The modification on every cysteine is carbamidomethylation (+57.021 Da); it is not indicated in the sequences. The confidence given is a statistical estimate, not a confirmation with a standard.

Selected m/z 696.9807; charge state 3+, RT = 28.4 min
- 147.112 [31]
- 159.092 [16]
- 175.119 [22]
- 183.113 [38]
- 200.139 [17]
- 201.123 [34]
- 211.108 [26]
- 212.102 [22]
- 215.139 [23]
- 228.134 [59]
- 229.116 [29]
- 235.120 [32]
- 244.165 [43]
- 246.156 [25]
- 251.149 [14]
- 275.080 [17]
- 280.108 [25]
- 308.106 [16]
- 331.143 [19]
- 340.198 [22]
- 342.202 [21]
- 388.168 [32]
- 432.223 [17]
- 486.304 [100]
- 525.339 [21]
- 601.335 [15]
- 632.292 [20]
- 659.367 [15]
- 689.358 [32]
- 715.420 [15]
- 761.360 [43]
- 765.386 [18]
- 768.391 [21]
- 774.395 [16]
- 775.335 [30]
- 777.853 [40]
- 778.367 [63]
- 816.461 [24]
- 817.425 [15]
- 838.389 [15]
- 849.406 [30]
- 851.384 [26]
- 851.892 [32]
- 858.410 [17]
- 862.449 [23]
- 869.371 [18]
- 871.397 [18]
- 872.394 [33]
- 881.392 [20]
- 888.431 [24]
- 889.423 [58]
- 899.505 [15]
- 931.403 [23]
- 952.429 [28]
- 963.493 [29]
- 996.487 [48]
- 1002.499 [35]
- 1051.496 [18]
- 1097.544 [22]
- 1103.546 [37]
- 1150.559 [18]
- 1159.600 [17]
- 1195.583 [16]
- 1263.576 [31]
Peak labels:
* 147.112 = y1 +K
* 486.304 = y4 +PNK
* 601.335 = y5 +D
* 761.360 = y6 +C
* 889.423 = y7 +Q
* 1002.499 = y8 +I
* 1103.546 = y9 +T
* 1263.576 = y10 +C
* 632.292 = y10²⁺
* 777.853 = y13²⁺ +GSF
* 851.384 = y14²⁺ +F
* 931.403 = y15²⁺ +C
* 228.134 = b2 +LN
* 388.168 = b3 +C
* 871.397 = y7-H2O
* 872.394 = y7-NH3
* 211.108 = b2-NH3
* 200.139 = a2
* 340.198 = internal-PNK
* 851.892 = y14²⁺ 13C
Plausible peptides:
1. LNCFGSFCTIQCDPNKK	confident
Modifications: only the fixed ones; Monoisotopic mass: 2087.9227 Da; Error: -1.2 ppm; Cleavages seen: 11 of 16; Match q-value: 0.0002; Protein: Sushi, von Willebrand factor type A, EGF and pentraxin domain-containing protein 1 (PMEA_00005976, A0AAU9WDN6); Measured neutral mass: 2087.920 Da; Residues whose order the peaks leave open: L1-N2, G5-F7, P14-K16

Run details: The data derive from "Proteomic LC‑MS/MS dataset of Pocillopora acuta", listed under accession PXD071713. The sample derives from Pocillopora acuta. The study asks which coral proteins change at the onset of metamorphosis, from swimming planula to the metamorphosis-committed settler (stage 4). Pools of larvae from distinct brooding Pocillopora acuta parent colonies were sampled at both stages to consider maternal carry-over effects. The sample: material: whole larvae (pool of 10); time: stage 4 settler. The digesting enzyme was trypsin. Fragmentation by HCD; spectra measured on Q Exactive HF.